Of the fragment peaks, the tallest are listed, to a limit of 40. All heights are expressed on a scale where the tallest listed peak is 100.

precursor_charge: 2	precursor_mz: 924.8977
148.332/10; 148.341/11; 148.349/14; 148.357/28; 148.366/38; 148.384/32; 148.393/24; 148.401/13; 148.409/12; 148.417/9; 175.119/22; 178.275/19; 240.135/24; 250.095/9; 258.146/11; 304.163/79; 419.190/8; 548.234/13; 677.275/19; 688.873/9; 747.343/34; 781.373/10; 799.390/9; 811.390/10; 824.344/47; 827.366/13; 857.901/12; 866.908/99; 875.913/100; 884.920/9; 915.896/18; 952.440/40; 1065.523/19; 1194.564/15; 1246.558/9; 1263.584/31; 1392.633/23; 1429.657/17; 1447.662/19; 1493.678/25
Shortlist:
* EKTES(ph)ELKFEEDER [probable, 90%]
* EKT(ph)ESELKFEEDER [outside chance, 5%]
Chemical formula: C74H118N19O34P; Calculated monoisotopic mass: 1847.7826 Da
Peak identities, taking the likeliest candidate:
148.332/10 ?; 148.341/11 ?; 148.349/14 ?; 148.357/28 ?; 148.366/38 ?; 148.384/32 ?; 148.393/24 ?; 148.401/13 ?; 148.409/12 ?; 148.417/9 ?; 175.119/22 y1; 178.275/19 ?; 240.135/24 b2-H2O; 250.095/9 ?; 258.146/11 b2; 304.163/79 y2; 419.190/8 y3; 548.234/13 y4; 677.275/19 y5; 688.873/9 ?; 747.343/34 y12-H3PO4++; 781.373/10 ?; 799.390/9 b7-H3PO4; 811.390/10 y13-H3PO4++; 824.344/47 y6; 827.366/13 ?; 857.901/12 ?; 866.908/99 ?; 875.913/100 parent-H3PO4++; 884.920/9 ?; 915.896/18 parent-H2O++; 952.440/40 y7; 1065.523/19 y8; 1194.564/15 y9; 1246.558/9 ?; 1263.584/31 y10-H3PO4; 1392.633/23 y11-H3PO4; 1429.657/17 ?; 1447.662/19 b12-H3PO4; 1493.678/25 y12-H3PO4

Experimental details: The study's record names Saccharomyces cerevisiae and Homo sapiens. Recorded for this sample: extract: phosphopeptides (Fe(III)-IMAC enrichment). The mass spectrometer used for acquisition was Orbitrap Fusion Lumos.